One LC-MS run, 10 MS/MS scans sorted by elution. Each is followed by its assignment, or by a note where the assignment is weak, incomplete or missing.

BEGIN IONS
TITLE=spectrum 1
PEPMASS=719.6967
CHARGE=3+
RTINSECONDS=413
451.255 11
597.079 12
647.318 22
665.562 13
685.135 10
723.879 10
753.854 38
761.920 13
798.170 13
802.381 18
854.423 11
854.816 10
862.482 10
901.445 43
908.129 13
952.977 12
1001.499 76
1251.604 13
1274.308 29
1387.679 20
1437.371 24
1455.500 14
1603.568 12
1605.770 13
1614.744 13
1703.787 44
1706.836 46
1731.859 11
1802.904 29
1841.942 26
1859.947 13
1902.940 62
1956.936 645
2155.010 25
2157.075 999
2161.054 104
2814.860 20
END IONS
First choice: SLPQKSQHGRTQDENPVVH, probability 90%
Elemental formula: C90H145N31O31 | Mass error: -1.9 ppm | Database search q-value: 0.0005 | Protein match: Myelin basic protein (Mbp, P04370) | Order not shown by the fragments: S1-L2, S6-H8, G9-N15, P16-V17
Fragment assignments:
  1251.604 y11+
  802.381 y14++ +SQH
  1731.859 y15+ +K
  1859.947 y16+ +Q
  1956.936 y17+ +P
  1706.836 b15+
  1902.940 b17+ +PV
  1001.499 b18++ +V
  2157.075 parent+

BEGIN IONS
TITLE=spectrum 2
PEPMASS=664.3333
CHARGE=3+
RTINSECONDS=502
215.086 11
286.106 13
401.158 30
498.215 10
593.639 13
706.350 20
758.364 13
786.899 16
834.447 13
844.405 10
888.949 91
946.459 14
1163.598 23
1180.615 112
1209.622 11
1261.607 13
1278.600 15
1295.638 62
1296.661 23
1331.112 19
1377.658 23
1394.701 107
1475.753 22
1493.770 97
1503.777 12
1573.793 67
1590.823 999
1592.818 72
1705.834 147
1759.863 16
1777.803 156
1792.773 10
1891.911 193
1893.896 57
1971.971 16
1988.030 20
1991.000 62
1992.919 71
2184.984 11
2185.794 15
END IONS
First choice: VDADPVVDNSQKRYRAAS, probability 90%
Elemental formula: C83H135N27O30 | Mass error: -4.4 ppm | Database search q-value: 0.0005 | Protein match: Cytosolic acyl coenzyme A thioester hydrolase (Acot7, Q91V12) | Order not shown by the fragments: N9-S18
Fragment assignments:
  1180.615 y10+
  1295.638 y11+ +D
  1394.701 y12+ +V
  1493.770 y13+ +V
  1590.823 y14+ +P
  1705.834 y15+ +D
  888.949 y16++ +A
  1891.911 y17+ +D
  946.459 y17++
  498.215 b5+
  834.447 y7-NH3+
  1278.600 y11-NH3+
  1475.753 y13-H2O+
  1573.793 y14-NH3+
  1759.863 y16-NH3+

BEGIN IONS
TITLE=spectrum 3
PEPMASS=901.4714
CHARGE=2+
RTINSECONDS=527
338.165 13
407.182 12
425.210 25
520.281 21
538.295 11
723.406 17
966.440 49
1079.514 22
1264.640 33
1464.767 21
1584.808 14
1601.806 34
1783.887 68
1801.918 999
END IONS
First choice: SLHSIGKIGGAQNRNYS, probability 90%
Elemental formula: C76H124N26O25 | Mass error: +2.9 ppm | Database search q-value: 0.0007 | Protein match: Macrophage migration inhibitory factor (Mif, P34884) | Order not shown by the fragments: S1-L2, G6-K7, G9-S17
Fragment assignments:
  966.440 y9+
  1079.514 y10+ +I
  1264.640 y12+ +GK
  1464.767 y14+ +SI
  1601.806 y15+ +H
  425.210 b4+
  538.295 b5+ +I
  723.406 b7+ +GK
  1584.808 y15-NH3+
  520.281 b5-H2O+
  1801.918 parent+

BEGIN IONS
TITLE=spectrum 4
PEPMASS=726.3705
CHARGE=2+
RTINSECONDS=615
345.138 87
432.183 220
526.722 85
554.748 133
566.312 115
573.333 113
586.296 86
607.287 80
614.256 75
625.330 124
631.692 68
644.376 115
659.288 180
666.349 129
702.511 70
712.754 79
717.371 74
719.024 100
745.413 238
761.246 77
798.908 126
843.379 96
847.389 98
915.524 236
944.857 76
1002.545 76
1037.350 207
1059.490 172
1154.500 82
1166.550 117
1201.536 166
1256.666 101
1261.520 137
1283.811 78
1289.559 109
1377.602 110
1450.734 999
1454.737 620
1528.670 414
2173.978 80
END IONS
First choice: STSSSSGLTAGKIAGAG, probability 90%
Elemental formula: C58H102N18O25 | Mass error: +0.1 ppm | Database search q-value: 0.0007 | Protein match: MICOS complex subunit Mic60 (Immt, Q8CAQ8) | Order not shown by the fragments: S1-S5, G7-L8, G11-G17
Fragment assignments:
  573.333 y7+
  644.376 y8+ +A
  745.413 y9+ +T
  915.524 y11+ +GL
  1002.545 y12+ +S
  345.138 b4-H2O+
  717.371 parent-H2O++

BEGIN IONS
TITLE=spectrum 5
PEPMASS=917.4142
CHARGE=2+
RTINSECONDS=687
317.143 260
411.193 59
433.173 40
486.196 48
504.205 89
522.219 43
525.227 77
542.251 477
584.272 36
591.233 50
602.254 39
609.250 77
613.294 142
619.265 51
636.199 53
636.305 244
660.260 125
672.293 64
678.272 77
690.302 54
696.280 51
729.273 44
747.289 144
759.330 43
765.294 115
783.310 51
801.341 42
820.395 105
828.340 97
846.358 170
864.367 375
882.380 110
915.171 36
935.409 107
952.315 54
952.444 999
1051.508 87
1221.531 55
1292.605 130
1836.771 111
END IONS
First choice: DFSTASSSVPNQAPQPSN, probability 90%
Elemental formula: C76H116N22O31 | Mass error: -2.1 ppm | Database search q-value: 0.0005 | Protein match: Adaptin ear-binding coat-associated protein 1 (Necap1, Q9CR95) | Order not shown by the fragments: D1-A5, P10-Q12, P14-Q15, P16-N18
Fragment assignments:
  317.143 y3+ +PSN
  542.251 y5+ +PQ
  613.294 y6+ +A
  952.444 y9+ +PNQ
  1051.508 y10+ +V
  522.219 b5+
  609.250 b6+ +S
  696.280 b7+ +S
  783.310 b8+ +S
  882.380 b9+ +V
  1221.531 b12+ +PNQ
  525.227 y5-NH3+
  935.409 y9-NH3+
  433.173 b4-H2O+
  504.205 b5-H2O+
  591.233 b6-H2O+
  678.272 b7-H2O+
  765.294 b8-H2O+
  864.367 b9-H2O+
  636.305 internal PNQAPQ

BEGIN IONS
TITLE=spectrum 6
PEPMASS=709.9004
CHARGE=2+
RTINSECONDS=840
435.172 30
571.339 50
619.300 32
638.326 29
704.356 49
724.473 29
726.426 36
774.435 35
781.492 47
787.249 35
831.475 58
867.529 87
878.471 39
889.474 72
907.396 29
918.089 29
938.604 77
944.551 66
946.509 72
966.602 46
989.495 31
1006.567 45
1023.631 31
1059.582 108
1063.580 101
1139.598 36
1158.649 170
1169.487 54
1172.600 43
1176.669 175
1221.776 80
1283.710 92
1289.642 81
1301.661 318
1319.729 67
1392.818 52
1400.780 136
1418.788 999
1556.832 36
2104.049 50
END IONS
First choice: EIIGKRGIVGYDV, probability 99%
Elemental formula: C64H107N17O19 | Mass error: -4.7 ppm | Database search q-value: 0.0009 | Protein match: ATP synthase F(0) complex subunit g, mitochondrial (Atp5mg, Q9CPQ8) | Order not shown by the fragments: E1-I2, R6-I8, Y11-V13
Fragment assignments:
  878.471 y8+
  1006.567 y9+ +K
  1063.580 y10+ +G
  1176.669 y11+ +I
  867.529 b8+
  966.602 b9+ +V
  1023.631 b10+ +G
  704.356 y7-H2O+
  1158.649 y11-H2O+
  1283.710 b12-H2O+
  1418.788 parent+

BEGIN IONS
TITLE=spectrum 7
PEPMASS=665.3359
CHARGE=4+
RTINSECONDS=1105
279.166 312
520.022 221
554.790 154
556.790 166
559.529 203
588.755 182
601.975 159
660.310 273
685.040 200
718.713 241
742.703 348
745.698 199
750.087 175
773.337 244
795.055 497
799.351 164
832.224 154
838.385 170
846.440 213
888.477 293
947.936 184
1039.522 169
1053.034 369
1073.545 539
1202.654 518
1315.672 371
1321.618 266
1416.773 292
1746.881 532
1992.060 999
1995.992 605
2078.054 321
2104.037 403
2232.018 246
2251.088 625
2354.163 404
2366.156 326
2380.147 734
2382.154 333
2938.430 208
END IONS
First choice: REKMDLTAKELTEEKETAFEFL, probability 60%
Fragment assignments:
  279.166 y2+ +FL
  660.310 b5+
  1073.545 b9+
  1315.672 b11+ +EL
  1416.773 b12+ +T
  2104.037 b18+
  2251.088 b19+ +F
  2380.147 b20+ +E
  838.385 y7-H2O+

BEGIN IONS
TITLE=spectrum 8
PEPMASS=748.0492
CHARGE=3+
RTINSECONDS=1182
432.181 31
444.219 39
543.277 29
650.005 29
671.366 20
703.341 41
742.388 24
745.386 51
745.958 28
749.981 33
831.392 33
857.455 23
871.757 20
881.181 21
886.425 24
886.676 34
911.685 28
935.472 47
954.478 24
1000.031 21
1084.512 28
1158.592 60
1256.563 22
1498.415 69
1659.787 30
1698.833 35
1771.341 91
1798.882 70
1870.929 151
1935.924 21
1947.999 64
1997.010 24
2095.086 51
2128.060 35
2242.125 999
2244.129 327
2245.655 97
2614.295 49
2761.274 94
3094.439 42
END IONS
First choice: (+42.01)-AMKAVCVLKGDGPVQGTIHFE, probability 90%
Elemental formula: C99H160N26O29S2 | Mass error: -1.3 ppm | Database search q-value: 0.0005 | Protein match: Superoxide dismutase [Cu-Zn] (Sod1, P08228) | Order not shown by the fragments: A1-K3, V5-V7, L8-K9, G10-D11, G12-V14, G16-I18
Fragment assignments:
  432.181 y3+ +HFE
  703.341 y6+ +GTI
  831.392 y7+ +Q
  1084.512 y10+ +GPV
  1256.563 y12+ +GD
  1798.882 y17+
  935.472 y18++ +A
  444.219 b4+
  745.386 b7+ +VCV
  1158.592 b11+
  1947.999 b19+
  2095.086 b20+ +F
  742.388 parent-NH3+++
  2242.125 parent+

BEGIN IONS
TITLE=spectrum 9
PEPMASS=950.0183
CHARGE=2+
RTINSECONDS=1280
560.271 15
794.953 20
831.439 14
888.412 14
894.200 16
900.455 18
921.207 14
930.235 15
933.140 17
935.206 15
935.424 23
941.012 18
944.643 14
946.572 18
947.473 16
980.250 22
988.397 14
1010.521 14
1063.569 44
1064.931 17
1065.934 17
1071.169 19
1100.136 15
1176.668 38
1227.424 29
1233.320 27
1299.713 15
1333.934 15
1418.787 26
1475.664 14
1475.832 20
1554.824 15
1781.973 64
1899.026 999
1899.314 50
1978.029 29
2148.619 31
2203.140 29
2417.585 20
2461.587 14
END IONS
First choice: FYIGEIIGKRGIVGYDV, probability 90%
Elemental formula: C90H139N21O24 | Mass error: -4.3 ppm | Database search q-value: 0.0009 | Protein match: ATP synthase F(0) complex subunit g, mitochondrial (Atp5mg, Q9CPQ8) | Order not shown by the fragments: F1-Y2, E5-I6, G8-D16
Fragment assignments:
  1063.569 y10+
  1176.668 y11+ +I
  1418.787 y13+ +EI
  1475.832 y14+ +G
  794.953 y15++ +I
  1781.973 b16+
  941.012 parent-H2O++
  1899.026 parent+

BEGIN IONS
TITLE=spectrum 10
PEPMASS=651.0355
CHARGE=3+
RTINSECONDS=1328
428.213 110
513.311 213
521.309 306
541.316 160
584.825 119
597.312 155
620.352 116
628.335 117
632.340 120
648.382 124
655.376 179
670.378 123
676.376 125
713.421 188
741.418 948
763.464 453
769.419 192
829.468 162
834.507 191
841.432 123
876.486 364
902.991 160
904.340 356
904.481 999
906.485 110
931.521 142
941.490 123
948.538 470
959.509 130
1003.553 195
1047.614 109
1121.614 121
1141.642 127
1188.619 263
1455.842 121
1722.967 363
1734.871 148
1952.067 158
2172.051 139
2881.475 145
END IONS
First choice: LDLRTAAYVNAIEKVFK, probability 99%
Elemental formula: C90H147N23O25 | Mass error: -4.7 ppm | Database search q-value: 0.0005 | Protein match: Glutamate dehydrogenase 1, mitochondrial (Glud1, P26443) | Order not shown by the fragments: L1-D2, L3-A6, I12-V15
Fragment assignments:
  763.464 y6+
  834.507 y7+ +A
  948.538 y8+ +N
  1047.614 y9+ +V
  1722.967 y15+
  670.378 b6+
  741.418 b7+ +A
  904.481 b8+ +Y
  1003.553 b9+ +V
  1188.619 b11+ +NA
  829.468 b15++
  902.991 b16++ +F
  931.521 y8-NH3+
  632.340 y11-H2O++
  713.421 a7+
  876.486 a8+
  428.213 internal NAIE

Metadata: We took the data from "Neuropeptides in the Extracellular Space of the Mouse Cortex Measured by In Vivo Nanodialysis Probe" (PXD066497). The biological material was derived from Mus musculus. Dialysate: collected in capillaries, C18 ZipTip cleanup. Tissue: three-step extraction (water, acidified acetone, 0.25% formic acid). nanoElute C18 column (75 µm x 150 mm), 0.1% formic acid/acetonitrile gradient, timsTOF Pro, DDA-PASEF or PRM-PASEF. The peptides were not produced by a protease digestion step. The instrument in this experiment was timsTOF Pro.